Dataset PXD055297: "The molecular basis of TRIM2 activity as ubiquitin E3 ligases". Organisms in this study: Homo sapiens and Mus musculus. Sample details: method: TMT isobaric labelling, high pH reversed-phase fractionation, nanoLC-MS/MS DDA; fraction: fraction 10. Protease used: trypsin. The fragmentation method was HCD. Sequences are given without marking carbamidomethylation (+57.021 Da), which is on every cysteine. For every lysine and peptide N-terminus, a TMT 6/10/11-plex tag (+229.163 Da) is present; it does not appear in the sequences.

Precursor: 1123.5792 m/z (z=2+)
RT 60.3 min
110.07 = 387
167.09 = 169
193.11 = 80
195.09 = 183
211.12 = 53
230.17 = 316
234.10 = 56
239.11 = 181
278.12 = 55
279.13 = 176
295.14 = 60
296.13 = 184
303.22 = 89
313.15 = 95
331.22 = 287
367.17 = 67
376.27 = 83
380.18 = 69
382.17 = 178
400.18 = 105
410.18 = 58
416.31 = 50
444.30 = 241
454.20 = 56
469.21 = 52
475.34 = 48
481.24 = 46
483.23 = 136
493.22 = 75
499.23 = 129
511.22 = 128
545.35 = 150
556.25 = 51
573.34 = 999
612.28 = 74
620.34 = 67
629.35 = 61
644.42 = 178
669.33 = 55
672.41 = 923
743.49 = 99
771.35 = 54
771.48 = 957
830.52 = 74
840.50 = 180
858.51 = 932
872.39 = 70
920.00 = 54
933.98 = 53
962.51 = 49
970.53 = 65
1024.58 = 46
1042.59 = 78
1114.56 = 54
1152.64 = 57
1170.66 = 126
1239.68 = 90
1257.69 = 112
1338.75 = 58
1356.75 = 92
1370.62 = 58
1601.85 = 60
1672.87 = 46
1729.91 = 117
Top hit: TLEVVSPSQSVTGSAGHTPY
Chance of being right: 99%
PTMs: only the fixed ones
Molecular formula: C95[13C]4H157N24[15N]O34
Mass error: +0.4 ppm
Matched intensity: 84%
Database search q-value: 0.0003
Specificity: one end was not made by the enzyme
Ion assignments: 573.34: b3; 771.48: b5; 858.51: b6; 672.41: b4; 110.07: imm(H); 230.17: whole tag; 331.22: b1; 444.30: b2; 296.13: internal GHT; 195.09: internal GH; 239.11: internal HT; 840.50: b6-H2O; 644.42: a4; 279.13: y2; 167.09: internal GH-CO; 545.35: a3; 499.23: y4-H2O; 1170.66: b9; 1729.91: b16; 1257.69: b10; 400.18: internal SPSQ; 743.49: a5; 313.15: internal PSQ; 1356.75: b11; 1239.68: b10-H2O; 303.22: a1; 1042.59: b8; 872.39: y9-H2O; 380.18: y3; 367.17: internal AGHT; 295.14: internal PSQ-H2O; 1601.85: b14; 1338.75: b11-H2O; 1152.64: b9-H2O; 278.12: internal GHT-H2O; 1114.56: precursor-H2O++; 771.35: y8-H2O; 933.98: b17++; 211.12: internal HT-CO; 556.25: y5-H2O; 416.31: a2; 1024.58: b8-H2O